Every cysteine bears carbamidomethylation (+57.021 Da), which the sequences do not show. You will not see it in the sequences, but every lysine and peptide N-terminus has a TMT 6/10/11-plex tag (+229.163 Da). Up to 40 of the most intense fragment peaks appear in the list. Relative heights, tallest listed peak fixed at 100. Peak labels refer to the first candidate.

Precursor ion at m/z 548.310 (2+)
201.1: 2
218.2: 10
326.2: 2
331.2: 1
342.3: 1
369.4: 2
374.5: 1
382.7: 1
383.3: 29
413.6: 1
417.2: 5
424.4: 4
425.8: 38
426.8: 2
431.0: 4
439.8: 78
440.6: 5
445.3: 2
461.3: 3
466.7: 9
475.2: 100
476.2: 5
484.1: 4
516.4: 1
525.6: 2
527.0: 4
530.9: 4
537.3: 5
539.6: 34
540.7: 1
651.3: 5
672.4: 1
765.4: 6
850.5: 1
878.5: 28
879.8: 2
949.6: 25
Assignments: 218.2 is y2 +AQ | 331.2 is y3 +I | 424.4 is b2 +GH | 537.3 is b3 +L | 651.3 is b4 +N | 326.2 is b4++ | 765.4 is b5 +N | 383.3 is b5++ | 878.5 is b6 +I | 439.8 is b6++ | 949.6 is b7 +A | 475.2 is b7++ | 201.1 is y2-NH3 | 539.6 is prec-H2O++
Potential peptides:
* GHLNNIAQ - 99%
Chemical formula: C44[13C]4H79N14[15N]O14; Bond coverage: 6 of 7; Neutral mass: 1094.605 Da; Termini: one end was not made by the enzyme; Residues the ladder does not order: G1-H2

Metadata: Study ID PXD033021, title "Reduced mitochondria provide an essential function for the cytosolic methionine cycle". Sample origin: Paratrimastix pyriformis. The protein sample was treated with trypsin for digestion. Mass spectrometer: Orbitrap Fusion. Fragmentation method: CID. Low-resolution MS/MS; allow 0.5 m/z on fragment masses.